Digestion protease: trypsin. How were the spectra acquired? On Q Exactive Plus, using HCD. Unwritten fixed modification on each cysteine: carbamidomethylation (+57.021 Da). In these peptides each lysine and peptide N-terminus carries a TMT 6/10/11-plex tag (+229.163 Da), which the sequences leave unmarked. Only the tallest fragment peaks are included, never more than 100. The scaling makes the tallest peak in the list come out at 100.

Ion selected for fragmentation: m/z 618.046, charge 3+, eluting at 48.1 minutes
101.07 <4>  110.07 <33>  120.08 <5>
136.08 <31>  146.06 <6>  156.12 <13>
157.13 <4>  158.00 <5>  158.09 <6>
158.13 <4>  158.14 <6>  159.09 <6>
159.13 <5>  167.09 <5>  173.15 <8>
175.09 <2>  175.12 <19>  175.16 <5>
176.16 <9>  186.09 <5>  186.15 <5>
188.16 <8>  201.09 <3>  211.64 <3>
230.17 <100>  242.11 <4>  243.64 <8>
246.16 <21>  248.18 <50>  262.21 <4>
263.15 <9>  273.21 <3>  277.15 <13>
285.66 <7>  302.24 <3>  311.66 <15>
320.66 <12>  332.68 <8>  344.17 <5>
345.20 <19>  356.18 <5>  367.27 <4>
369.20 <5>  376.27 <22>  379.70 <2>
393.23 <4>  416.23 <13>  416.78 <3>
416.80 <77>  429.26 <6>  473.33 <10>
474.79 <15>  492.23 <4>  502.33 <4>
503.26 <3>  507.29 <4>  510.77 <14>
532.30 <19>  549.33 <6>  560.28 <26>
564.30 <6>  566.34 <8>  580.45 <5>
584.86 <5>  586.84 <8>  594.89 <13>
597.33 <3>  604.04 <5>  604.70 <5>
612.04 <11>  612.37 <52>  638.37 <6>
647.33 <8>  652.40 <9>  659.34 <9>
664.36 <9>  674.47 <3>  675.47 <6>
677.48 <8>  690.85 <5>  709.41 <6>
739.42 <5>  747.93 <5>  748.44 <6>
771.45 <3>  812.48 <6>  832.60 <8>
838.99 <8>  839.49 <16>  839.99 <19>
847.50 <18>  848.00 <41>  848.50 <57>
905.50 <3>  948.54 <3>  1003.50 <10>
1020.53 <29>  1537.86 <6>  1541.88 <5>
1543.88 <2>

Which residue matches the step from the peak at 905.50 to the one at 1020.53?
Taking the difference yields 115.03, in agreement with aspartate (D), residue mass 115.03.

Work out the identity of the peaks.
  230.17 whole tag
  416.80 y3 2+
  612.37 prec-NH3 3+
  136.08 imm Y
  1020.53 b7
  376.27 y1
  532.30 b2-NH3
  510.77 b7 2+
  594.89 y7 2+
  612.04 prec-H2O 3+
  1003.50 b7-NH3
  652.40 y8 2+
  664.36 b3
  832.60 y3
  332.68 b3 2+
  647.33 b3-NH3
  549.33 b2
  367.27 y2 2+
  393.23 b1
  905.50 b6

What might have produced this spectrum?
YRDGIADVKK (confident)

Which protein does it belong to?
Protein SGT1 homolog (Sugt1, Q9CX34), residues 61 to 70.

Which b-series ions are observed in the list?
b1, b2, b3, b6 and b7.